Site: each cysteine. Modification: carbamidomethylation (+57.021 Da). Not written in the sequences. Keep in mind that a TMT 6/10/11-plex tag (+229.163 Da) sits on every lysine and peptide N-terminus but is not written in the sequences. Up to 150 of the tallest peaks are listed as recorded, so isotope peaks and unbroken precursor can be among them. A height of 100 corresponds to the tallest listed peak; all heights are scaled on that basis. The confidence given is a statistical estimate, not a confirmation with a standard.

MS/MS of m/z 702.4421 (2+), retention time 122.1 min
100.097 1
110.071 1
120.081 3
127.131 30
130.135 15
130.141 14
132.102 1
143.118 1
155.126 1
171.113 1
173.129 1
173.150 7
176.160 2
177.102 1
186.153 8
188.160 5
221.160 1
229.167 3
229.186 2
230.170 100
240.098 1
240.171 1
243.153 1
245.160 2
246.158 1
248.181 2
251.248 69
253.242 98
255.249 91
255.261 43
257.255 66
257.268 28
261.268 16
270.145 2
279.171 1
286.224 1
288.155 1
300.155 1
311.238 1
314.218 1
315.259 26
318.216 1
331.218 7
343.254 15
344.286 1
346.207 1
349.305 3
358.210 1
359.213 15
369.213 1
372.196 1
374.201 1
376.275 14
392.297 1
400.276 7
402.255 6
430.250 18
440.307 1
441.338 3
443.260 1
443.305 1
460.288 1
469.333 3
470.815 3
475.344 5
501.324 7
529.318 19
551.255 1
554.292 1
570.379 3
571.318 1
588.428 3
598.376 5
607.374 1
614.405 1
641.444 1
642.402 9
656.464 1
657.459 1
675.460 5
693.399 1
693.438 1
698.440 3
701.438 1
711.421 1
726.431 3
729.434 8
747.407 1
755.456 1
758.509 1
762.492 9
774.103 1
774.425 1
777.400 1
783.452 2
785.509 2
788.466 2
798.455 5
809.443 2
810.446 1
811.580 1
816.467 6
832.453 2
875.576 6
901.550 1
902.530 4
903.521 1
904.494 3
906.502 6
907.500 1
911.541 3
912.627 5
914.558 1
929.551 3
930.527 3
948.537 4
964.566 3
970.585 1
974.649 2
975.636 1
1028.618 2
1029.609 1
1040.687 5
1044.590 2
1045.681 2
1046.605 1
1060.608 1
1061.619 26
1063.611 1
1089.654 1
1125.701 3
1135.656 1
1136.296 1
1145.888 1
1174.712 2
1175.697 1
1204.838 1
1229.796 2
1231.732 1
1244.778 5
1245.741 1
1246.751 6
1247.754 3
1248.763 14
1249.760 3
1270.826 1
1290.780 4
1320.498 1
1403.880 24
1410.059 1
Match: EAVLSSLVK
Estimated confidence: highly likely, 90%
Formula: C58[13C]8H116N12[15N]2O18
Monoisotopic mass: 1402.8801 Da
Precursor error: -7.4 ppm
Share of listed intensity explained: 33%
Cleavages seen: 8 of 8
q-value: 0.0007
Organism: Cyprinodon variegatus
Neutral mass: 1402.870 Da
Peak identities: 127.131 is reporter; 130.135 is reporter; 130.141 is reporter; 230.170 is whole tag; 331.218 is a1; 359.213 is b1; 376.275 is y1; 402.255 is a2; 430.250 is b2; 475.344 is y2; 501.324 is a3; 529.318 is b3; 588.428 is y3; 614.405 is a4; 642.402 is b4; 675.460 is y4; 693.438 is parent-H2O++; 701.438 is a5; 711.421 is b5-H2O; 729.434 is b5; 762.492 is y5; 798.455 is b6-H2O; 816.467 is b6; 875.576 is y6; 901.550 is a7; 911.541 is b7-H2O; 929.551 is b7; 974.649 is y7; 1028.618 is b8; 1045.681 is y8; 1403.880 is parent

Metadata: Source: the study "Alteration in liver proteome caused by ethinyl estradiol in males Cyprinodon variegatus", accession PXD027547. In terms of species, the sample is from Cyprinodon variegatus. Sample details: run type: fraction series; material: liver; sex: male; TMT mix: 5 ethinyl estradiol 100 ng/L pools and 5 solvent control (DMSO) pools; time: 7 days exposure. Proteins were cut into peptides with trypsin. The spectra were recorded on LTQ Orbitrap Elite.